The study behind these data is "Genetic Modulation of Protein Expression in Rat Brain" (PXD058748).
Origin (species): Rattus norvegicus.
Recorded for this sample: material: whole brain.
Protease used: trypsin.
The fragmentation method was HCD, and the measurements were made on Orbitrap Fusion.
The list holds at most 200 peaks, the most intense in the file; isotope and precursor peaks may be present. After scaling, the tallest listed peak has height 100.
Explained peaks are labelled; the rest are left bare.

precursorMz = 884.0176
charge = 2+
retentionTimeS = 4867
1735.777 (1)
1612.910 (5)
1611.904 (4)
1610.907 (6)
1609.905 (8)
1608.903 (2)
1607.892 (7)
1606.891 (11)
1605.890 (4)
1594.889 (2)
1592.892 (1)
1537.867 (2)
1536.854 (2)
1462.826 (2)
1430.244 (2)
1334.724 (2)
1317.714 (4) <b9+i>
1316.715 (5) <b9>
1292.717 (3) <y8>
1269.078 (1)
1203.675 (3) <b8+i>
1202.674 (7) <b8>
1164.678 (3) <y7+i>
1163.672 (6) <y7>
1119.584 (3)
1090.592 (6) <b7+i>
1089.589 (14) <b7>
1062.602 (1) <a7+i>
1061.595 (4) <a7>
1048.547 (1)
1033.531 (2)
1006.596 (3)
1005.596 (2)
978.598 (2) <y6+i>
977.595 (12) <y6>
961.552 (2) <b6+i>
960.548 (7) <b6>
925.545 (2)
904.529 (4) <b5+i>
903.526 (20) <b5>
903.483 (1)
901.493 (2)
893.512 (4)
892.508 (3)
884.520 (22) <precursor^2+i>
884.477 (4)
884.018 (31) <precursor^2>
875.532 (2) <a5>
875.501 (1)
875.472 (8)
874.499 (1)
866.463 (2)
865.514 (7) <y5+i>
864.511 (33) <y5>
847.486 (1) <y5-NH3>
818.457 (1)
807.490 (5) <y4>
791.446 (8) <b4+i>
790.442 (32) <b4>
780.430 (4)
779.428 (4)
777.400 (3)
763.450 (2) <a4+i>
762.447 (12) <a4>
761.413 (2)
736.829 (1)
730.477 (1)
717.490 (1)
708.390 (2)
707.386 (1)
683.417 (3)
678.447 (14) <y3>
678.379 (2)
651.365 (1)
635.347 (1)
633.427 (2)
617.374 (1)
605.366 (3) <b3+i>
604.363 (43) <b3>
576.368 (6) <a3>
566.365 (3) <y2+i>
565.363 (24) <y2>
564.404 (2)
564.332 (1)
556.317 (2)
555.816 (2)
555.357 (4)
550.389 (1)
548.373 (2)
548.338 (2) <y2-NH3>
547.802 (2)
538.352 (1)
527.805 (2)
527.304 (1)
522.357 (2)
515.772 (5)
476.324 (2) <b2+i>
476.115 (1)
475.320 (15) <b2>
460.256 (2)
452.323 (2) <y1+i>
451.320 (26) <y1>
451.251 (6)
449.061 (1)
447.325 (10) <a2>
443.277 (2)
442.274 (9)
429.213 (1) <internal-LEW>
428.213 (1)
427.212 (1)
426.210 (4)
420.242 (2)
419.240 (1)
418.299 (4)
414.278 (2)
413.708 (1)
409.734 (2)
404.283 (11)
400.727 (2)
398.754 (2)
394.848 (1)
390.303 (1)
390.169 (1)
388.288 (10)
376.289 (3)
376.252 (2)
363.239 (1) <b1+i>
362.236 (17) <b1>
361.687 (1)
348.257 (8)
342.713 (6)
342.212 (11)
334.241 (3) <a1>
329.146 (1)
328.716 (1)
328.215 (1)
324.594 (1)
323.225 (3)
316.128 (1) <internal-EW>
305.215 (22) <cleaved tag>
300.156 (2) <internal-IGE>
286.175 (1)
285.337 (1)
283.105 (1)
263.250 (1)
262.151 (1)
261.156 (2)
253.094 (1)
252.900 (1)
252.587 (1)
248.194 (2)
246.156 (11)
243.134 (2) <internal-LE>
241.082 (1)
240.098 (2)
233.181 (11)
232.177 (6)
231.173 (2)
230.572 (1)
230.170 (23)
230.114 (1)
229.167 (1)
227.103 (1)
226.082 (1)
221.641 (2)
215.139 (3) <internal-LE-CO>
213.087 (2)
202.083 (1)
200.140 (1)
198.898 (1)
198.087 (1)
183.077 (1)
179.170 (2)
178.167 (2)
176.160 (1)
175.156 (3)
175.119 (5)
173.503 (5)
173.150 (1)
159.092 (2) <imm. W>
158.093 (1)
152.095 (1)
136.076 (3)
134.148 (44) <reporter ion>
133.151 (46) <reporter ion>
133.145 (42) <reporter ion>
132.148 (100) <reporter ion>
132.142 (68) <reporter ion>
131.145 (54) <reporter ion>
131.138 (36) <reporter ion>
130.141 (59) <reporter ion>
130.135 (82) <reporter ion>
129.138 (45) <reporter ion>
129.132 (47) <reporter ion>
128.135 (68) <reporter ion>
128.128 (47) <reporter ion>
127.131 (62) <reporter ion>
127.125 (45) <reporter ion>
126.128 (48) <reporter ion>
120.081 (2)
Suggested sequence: [+304.2071]-GLEWIGEINK[+304.2071] [0.99]
Molecular formula: C69[13C]14H133N15[15N]4O22; Calculated mass: 1766.0224 Da; Cleavages seen: 9 of 9; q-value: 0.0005; Precursor neutral mass: 1766.021 Da; Residues the ladder does not order: none